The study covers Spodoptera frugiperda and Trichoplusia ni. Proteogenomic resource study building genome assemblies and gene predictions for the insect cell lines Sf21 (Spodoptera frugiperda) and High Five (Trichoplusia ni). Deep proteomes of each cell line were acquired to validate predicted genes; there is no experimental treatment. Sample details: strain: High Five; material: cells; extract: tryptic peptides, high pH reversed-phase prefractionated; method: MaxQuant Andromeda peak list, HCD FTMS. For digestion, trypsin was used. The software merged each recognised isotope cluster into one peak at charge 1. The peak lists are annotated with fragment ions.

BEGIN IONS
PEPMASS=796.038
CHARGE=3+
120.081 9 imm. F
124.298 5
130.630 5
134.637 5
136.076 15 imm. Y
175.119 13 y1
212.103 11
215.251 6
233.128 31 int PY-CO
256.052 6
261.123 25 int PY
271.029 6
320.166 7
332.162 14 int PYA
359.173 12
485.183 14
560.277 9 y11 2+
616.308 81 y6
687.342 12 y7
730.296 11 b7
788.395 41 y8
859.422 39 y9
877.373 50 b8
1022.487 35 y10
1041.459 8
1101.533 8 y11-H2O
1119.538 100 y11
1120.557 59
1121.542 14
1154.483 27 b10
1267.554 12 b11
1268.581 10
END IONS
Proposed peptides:
1. DPEGPYAFYNIPYATAPTGADR (highly likely)
Mods: none | Molecular formula: C109H152N26O35 | Calculated monoisotopic mass: 2385.0913 Da | Intensity explained: 76% | Cleavages seen: 10 of 21 | Measured neutral mass: 2385.092 Da